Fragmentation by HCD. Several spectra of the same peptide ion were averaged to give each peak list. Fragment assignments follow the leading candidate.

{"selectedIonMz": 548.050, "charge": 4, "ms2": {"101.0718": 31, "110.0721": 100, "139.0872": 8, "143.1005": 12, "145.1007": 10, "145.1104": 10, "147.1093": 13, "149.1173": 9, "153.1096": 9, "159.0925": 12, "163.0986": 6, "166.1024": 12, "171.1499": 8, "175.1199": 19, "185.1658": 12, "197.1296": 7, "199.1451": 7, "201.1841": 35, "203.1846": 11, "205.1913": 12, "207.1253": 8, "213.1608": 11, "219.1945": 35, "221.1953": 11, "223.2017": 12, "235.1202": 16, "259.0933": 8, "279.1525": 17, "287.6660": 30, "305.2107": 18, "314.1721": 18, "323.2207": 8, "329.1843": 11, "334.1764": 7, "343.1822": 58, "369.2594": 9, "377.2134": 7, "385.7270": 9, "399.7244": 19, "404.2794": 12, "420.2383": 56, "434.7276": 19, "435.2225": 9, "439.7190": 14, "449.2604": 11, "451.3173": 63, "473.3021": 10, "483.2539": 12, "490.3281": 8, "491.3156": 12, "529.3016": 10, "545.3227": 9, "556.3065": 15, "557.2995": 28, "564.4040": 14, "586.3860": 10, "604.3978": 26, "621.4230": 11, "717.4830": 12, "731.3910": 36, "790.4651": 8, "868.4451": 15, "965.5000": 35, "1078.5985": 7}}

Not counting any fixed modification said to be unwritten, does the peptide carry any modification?
Yes; an iTRAQ 8-plex tag on the N-terminus.

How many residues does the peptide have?
The peptide is 16 residues long.

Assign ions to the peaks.
101.07 (immonium Q) | 110.07 (immonium H) | 159.09 (immonium W) | 171.15 (int VV-28) | 175.12 (y1) | 185.17 (int IV-28) | 199.15 (int VV) | 207.13 (int PH-28) | 213.16 (int IV) | 235.12 (int PH) | 279.15 (b2^2) | 305.21 (intact tag) | 314.17 (int VVD) | 334.18 (b3-18^2) | 343.18 (b3^2) | 399.72 (b4^2) | 420.24 (b1) | 434.73 (y7^2) | 435.22 (y7^2 iso1) | 449.26 (b5^2) | 483.25 (y8^2) | 529.30 (a2) | 545.32 (y4) | 556.31 (b7^2) | 557.30 (b2) | 731.39 (y6) | 868.45 (y7) | 965.50 (y8) | 1078.60 (y9)

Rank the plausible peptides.
(+304.21)-DHQIVVDIPHGEAWLR, 0.99

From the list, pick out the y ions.
y1, y4, y6, y7, y8 and y9.